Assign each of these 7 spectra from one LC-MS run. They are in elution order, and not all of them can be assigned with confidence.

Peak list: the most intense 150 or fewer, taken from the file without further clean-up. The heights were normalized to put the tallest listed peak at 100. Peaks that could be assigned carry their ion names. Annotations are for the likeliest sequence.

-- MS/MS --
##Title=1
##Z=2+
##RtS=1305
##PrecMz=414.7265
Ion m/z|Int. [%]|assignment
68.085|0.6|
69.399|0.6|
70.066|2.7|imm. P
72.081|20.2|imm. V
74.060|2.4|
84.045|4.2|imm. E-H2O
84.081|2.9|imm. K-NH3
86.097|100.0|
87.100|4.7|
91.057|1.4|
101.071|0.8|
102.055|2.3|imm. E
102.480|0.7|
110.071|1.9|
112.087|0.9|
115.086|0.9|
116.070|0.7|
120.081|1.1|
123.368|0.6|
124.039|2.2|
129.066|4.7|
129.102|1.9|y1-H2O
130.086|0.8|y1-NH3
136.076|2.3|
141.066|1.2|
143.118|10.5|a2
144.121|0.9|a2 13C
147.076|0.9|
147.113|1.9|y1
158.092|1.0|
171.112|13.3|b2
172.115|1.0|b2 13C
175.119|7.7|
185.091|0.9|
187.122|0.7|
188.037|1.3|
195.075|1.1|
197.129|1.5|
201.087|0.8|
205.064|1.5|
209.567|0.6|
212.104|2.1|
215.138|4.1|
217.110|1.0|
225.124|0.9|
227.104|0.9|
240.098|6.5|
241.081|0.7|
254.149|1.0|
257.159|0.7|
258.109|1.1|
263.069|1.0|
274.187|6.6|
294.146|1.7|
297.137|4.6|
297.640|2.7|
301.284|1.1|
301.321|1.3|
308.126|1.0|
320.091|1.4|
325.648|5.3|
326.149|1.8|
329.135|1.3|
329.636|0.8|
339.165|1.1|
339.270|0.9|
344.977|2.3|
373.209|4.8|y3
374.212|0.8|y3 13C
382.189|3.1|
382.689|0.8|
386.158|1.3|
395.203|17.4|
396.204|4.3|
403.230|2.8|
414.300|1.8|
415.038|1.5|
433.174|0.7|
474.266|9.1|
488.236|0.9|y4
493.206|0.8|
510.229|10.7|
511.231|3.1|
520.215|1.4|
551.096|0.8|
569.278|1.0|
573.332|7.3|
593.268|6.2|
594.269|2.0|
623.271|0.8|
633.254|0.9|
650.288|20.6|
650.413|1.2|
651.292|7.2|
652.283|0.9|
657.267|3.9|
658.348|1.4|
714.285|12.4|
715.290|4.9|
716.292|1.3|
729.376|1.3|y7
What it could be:
- VAAVDPEK (prob. 0.35)

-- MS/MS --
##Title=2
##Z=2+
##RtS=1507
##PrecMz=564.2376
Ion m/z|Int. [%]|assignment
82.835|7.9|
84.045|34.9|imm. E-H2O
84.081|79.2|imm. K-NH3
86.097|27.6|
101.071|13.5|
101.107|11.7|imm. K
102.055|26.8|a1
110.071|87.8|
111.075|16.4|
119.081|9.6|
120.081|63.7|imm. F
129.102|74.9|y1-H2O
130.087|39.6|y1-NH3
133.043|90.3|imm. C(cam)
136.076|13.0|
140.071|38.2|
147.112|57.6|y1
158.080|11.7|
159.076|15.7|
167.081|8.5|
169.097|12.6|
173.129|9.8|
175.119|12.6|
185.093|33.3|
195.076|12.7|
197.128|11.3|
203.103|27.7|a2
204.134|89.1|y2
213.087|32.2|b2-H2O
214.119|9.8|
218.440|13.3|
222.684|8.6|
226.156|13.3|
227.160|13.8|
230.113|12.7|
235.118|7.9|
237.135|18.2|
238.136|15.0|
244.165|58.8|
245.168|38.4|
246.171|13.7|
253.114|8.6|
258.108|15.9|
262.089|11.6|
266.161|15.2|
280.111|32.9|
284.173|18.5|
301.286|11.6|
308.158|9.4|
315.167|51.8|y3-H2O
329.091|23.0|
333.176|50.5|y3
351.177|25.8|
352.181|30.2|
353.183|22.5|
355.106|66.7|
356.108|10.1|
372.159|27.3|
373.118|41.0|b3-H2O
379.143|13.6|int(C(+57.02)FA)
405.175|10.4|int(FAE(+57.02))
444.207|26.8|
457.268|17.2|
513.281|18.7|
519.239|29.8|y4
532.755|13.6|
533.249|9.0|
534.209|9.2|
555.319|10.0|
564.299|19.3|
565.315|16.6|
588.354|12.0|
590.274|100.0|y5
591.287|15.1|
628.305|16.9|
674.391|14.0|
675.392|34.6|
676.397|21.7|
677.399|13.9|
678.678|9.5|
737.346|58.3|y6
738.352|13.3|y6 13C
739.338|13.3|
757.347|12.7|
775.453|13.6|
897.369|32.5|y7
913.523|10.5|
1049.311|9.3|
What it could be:
- ETC(+57.02)FAE(+57.02)EGK (prob. 0.75)

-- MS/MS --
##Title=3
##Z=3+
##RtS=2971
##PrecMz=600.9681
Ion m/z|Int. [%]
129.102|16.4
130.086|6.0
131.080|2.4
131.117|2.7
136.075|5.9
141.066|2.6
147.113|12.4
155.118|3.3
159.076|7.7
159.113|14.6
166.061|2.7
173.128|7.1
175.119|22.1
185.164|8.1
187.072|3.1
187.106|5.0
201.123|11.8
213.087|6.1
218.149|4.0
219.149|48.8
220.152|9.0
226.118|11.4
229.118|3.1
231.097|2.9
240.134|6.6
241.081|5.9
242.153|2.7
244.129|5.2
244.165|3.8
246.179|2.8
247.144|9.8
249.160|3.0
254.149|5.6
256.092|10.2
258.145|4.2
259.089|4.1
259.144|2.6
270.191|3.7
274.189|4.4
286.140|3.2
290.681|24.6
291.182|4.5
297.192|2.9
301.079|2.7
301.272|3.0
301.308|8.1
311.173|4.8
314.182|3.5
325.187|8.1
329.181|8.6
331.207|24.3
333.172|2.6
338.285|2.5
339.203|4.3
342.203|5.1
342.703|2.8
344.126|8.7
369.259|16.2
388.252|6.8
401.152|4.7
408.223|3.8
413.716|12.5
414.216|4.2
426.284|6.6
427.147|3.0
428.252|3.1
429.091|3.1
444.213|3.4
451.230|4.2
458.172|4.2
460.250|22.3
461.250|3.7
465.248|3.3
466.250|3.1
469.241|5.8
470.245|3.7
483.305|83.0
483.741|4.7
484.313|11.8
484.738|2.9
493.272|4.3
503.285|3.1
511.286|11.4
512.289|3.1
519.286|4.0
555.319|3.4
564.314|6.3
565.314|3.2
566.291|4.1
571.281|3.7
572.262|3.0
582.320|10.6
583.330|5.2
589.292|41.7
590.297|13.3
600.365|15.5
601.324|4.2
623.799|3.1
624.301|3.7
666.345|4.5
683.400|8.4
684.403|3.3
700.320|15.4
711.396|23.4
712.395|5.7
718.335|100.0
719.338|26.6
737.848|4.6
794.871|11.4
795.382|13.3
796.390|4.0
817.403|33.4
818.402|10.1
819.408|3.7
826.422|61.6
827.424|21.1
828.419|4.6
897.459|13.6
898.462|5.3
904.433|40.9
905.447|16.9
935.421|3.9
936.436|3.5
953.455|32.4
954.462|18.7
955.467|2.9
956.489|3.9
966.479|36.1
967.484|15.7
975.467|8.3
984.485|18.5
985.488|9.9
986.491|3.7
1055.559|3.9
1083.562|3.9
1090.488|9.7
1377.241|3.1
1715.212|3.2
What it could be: unassigned

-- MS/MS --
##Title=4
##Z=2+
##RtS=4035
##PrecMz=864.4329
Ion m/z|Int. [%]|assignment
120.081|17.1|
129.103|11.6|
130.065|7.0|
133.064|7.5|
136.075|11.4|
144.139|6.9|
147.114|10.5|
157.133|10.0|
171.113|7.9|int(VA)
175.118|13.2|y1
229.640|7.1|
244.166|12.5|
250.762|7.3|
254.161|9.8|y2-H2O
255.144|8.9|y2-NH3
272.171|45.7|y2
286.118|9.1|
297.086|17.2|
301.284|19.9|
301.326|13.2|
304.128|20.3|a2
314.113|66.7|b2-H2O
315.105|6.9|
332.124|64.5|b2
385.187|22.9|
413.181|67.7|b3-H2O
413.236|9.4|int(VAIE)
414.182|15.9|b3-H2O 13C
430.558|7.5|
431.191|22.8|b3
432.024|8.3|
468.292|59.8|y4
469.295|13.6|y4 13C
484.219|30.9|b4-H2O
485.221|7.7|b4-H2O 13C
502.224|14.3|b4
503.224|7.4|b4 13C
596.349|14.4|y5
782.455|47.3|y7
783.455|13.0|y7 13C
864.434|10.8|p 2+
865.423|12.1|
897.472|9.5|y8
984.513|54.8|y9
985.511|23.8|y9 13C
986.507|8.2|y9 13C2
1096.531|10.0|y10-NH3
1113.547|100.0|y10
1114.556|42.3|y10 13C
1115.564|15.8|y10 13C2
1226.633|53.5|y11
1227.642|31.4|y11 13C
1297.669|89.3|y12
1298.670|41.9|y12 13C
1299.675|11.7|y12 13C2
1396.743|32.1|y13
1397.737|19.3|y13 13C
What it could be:
- EW(+15.99)VAIESDSVQPVPR (prob. 0.75)

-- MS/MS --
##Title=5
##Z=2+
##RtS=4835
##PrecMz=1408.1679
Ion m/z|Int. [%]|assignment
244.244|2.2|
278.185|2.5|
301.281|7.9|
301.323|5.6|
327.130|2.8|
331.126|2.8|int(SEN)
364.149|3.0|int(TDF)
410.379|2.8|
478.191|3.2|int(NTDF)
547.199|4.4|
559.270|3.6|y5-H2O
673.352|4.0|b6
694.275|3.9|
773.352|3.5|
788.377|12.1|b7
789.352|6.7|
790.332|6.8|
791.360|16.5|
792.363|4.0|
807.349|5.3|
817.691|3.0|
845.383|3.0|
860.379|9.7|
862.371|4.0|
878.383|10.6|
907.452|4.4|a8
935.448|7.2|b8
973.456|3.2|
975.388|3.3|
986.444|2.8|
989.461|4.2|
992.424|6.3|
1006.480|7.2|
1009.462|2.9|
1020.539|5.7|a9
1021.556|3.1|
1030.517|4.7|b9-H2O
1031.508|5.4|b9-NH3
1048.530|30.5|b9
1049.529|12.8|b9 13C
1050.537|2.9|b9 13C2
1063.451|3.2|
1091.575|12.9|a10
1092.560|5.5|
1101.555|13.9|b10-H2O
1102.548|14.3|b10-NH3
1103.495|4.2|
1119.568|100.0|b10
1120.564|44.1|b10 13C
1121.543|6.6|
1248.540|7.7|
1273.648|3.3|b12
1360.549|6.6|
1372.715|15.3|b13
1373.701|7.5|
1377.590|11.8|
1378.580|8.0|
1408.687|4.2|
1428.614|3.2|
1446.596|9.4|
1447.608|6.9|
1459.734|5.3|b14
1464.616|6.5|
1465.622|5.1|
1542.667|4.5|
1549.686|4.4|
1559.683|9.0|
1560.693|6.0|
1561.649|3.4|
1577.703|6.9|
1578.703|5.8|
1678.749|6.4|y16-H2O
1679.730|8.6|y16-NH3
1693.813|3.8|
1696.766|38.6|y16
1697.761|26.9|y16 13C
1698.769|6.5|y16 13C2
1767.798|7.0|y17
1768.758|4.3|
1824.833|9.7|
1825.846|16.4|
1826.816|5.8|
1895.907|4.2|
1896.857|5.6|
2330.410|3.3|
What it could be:
- KLSENTDFLAPGVSSFTDSNQQESIT (prob. 0.90)
PTMs: none; Formula: C120H187N31O47; Theoretical neutral mass: 2814.3196 Da; Cleavage: one end was not made by the enzyme

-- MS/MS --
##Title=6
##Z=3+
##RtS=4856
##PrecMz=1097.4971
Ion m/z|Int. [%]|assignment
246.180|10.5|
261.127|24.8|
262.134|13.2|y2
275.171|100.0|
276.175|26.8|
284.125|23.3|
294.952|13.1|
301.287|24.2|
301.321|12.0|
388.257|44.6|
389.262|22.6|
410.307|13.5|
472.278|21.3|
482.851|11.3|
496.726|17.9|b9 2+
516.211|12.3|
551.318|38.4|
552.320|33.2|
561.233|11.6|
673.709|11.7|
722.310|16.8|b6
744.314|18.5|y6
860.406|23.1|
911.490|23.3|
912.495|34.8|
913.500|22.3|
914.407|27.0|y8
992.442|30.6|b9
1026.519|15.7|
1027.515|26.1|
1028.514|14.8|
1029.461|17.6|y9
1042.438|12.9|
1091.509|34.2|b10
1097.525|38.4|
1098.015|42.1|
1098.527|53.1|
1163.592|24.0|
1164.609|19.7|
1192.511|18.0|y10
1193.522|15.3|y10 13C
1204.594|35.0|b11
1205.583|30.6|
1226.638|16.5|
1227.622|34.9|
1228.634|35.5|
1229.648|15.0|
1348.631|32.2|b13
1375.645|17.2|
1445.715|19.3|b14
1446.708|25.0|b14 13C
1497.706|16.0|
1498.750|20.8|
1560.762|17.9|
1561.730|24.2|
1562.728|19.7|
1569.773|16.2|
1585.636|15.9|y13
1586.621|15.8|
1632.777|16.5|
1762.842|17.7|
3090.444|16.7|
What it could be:
- YASERN(+0.98)GVNVISGPIFDYDYDGLHDTEDK (prob. 0.85)
PTMs: deamidation on N6; Formula: C144H208N36O53; Theoretical neutral mass: 3289.4687 Da

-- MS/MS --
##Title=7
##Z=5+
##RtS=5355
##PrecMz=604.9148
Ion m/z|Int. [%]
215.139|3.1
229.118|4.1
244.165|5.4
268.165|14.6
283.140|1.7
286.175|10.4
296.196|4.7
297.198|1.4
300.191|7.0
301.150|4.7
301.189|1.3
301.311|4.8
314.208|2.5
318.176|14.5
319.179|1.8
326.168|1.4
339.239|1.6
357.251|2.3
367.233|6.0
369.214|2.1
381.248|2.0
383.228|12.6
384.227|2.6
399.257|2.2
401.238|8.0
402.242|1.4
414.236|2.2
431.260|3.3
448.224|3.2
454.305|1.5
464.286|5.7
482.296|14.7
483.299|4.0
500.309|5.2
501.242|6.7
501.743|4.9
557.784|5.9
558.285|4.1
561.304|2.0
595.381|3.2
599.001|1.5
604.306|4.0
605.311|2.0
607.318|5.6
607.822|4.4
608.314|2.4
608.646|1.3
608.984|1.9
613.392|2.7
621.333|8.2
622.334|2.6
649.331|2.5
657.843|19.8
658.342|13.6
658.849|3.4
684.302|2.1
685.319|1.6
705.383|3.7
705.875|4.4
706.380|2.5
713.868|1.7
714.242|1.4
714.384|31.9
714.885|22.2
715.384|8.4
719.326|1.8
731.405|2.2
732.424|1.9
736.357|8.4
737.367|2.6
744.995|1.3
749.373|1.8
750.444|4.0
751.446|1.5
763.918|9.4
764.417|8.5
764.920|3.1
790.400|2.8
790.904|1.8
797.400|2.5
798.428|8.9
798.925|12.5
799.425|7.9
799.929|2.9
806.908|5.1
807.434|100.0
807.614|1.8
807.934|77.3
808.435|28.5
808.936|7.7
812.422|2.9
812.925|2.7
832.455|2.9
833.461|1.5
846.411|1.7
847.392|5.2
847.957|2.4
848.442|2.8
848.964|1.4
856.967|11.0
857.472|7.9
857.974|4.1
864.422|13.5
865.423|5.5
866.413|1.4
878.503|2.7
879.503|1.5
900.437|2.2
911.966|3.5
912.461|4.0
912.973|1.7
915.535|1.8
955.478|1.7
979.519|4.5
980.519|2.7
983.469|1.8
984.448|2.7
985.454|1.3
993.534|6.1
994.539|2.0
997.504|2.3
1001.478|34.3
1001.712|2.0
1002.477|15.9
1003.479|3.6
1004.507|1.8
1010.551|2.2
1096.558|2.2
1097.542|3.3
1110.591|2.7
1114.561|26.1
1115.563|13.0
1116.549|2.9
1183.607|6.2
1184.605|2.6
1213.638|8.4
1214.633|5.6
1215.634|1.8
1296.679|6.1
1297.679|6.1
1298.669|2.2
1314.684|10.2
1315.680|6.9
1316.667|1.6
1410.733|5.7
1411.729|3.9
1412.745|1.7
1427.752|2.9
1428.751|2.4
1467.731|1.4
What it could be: none found

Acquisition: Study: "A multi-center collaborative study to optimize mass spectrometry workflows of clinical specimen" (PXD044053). The sample was obtained from Homo sapiens. Round-robin benchmarking of clinical proteomics workflows: six laboratories analysed the same pooled human plasma and cerebrospinal fluid samples with their own best-practice sample preparation and LC-MS setups, in two rounds before and after sharing protocols. Workflows were compared for identifications, data completeness, retention time and quantitative precision, and inter-laboratory reproducibility. The protein sample was treated with trypsin for digestion. Fragment ions were generated by HCD.